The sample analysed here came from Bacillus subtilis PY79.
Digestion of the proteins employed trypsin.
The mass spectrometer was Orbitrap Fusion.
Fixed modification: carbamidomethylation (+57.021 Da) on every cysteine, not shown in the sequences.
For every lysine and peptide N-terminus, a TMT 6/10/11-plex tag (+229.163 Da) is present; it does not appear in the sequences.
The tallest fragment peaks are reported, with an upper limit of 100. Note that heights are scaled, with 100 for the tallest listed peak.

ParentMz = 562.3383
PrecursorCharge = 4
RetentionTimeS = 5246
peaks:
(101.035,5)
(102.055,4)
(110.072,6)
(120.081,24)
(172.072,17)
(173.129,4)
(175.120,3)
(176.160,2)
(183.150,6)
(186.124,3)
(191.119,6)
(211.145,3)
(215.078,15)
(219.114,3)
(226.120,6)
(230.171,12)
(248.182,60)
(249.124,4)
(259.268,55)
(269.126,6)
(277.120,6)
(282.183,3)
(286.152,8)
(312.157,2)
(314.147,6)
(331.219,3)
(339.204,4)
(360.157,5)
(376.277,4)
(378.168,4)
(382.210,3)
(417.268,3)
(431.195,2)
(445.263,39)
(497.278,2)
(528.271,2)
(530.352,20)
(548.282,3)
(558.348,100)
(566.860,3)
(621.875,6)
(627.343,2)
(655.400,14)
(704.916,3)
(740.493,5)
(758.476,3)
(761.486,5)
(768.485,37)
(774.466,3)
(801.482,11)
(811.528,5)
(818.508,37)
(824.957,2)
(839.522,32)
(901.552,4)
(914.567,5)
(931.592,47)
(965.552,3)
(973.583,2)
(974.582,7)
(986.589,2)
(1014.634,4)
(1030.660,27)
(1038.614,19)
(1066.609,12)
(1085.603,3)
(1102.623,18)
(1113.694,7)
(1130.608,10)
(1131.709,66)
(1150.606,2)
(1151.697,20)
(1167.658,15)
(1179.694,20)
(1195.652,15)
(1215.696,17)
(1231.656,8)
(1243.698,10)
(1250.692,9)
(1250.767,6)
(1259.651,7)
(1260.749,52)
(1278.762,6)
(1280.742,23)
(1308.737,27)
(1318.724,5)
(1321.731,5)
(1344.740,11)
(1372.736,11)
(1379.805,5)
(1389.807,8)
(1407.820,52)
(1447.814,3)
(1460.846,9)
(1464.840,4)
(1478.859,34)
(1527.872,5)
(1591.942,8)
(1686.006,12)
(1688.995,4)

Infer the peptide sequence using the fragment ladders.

In neutral form, the 4+ precursor at m/z 562.3383 has a mass of 2245.324 Da.

With water plus a proton (19.018) as the starting point, the y ladder from the C-terminus reads:
y1 175.120: +156.102 = R
y? 761.486: +586.366 = an unresolved gap
y? 818.508: +57.022 = G
y? 931.592: +113.084 = L/I
y? 1030.660: +99.068 = V
y? 1131.709: +101.049 = T
y? 1260.749: +129.040 = E
y? 1407.820: +147.071 = F
y? 1478.859: +71.039 = A
y? 1591.942: +113.083 = L/I
y? 1688.995: +97.053 = P
Delta mass, final y ion to intact peptide (MH+): 557.34 = an unresolved gap

b ions in order from the N-terminus, measured from a proton (1.007):
b1 331.219: +330.212 = T with the terminal +229.16
b2 445.263: +114.044 = N
b3 558.348: +113.085 = L/I
b4 655.400: +97.052 = P
b5 768.485: +113.085 = L/I
b6 839.522: +71.037 = A
b7 986.589: +147.067 = F

These steps get as far as TNLPLAFETVLG[gap 586.366]R, leaving the gaps open. Mass does not tell L from I, so L stands for either.

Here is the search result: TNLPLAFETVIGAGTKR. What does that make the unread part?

Gap 586.366 -> AGTK[TMT6plex] (586.364)
Its calculated mass is 2245.320 Da, and the precursor gives 2245.324.

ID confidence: near certain, 99%
Fragment matches: {"immonium E": 102.055, "immonium F": 120.081, "y1": 175.120, "internal LP-28": 183.150, "internal AF-28": 191.119, "internal LP": 211.145, "internal AF": 219.114, "cleaved tag": 230.171, "internal FE-28": 249.124, "internal FE": 277.120, "internal PLA": 282.183, "b1": 331.219, "internal FET-18": 360.157, "internal FET": 378.168, "a2": 417.268, "b2": 445.263, "a3": 530.352, "b3": 558.348, "y10-18^2+": 621.875, "b4": 655.400, "a5": 740.493, "y5": 761.486, "b5": 768.485, "y6-17": 801.482, "a6": 811.528, "y6": 818.508, "b6": 839.522, "y15^2+": 901.552, "y7-17": 914.567, "y7": 931.592, "b7": 986.589, "y8": 1030.660, "y9-18": 1113.694, "y9": 1131.709, "y10": 1260.749, "y11-18": 1389.807, "y11": 1407.820, "y12-18": 1460.846, "y12": 1478.859, "y13": 1591.942, "y14": 1688.995}